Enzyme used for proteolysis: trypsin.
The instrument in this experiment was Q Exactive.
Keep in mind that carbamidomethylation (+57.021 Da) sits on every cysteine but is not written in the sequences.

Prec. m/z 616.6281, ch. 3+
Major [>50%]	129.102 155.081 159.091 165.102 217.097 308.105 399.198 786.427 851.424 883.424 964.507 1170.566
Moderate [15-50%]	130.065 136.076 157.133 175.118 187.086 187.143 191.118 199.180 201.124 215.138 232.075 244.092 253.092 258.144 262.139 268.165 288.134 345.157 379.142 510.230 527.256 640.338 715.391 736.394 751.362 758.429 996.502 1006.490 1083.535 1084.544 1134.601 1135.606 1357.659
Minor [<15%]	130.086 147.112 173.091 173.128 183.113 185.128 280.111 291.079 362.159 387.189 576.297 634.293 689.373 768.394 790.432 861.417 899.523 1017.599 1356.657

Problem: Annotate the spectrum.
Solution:
y1+	147.112
y2+	262.139
y3+	399.198
y4+	527.256
y5+	640.338
y6+	768.394
y7+	883.424
y8+	996.502
y9+	1083.535
y10+	1170.566
y11+	1356.657
b2+	308.105
b3+	379.142
y1-H2O+	129.102
y1-NH3+	130.086
y4-NH3+	510.230
y6-NH3+	751.362
a2+	280.111
int. CAL	345.157
immonium W	159.091
y9+ isotope	1084.544

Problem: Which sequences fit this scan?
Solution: FCALWSSLDQLQHDK (0.99)